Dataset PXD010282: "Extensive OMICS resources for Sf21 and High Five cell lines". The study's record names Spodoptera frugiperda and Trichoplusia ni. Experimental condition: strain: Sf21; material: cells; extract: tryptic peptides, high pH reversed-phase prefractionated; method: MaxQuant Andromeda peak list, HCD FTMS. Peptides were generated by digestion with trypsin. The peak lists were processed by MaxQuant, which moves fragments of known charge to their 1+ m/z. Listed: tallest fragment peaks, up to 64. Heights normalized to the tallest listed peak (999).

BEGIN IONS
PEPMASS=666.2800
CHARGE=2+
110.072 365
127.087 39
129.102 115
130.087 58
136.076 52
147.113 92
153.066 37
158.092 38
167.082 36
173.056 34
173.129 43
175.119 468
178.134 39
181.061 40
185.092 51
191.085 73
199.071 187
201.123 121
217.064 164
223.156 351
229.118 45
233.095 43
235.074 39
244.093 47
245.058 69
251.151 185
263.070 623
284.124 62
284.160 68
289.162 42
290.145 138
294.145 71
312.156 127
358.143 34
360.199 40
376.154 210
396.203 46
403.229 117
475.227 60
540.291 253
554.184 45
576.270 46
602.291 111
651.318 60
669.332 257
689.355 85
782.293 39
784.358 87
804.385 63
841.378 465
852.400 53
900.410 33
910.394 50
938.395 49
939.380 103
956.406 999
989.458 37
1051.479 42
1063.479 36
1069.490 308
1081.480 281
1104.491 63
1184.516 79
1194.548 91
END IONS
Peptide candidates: {"M(+15.99)DLN(+0.98)GDEHIDR": "99%"}
Chemical formula: C52H82N16O23S; Theoretical neutral mass: 1330.5459 Da; Explained intensity: 71%; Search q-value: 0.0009; Observed mass: 1330.545 Da; Stretches of unproven order: none
Matched peaks:
y8 956.406
b2 263.070
y1 175.119
y7 841.378
immonium H 110.072
internal-HI-CO 223.156
y9 1069.490
y5 669.332
y4 540.291
b3 376.154
b2-CH4SO 199.071
internal-HI 251.151
y2 290.145
b3-CH4SO 312.156
internal-DL-CO 201.123
y3 403.229
y8-NH3 939.380
y6 784.358
y10 1184.516
b2-H2O 245.058
y5-H2O 651.318
y8-H2O 938.395
internal-DL 229.118
y9-H2O 1051.479
a2 235.074
y1-NH3 158.092
b3-H2O 358.143
internal-N(+0.98)G 173.056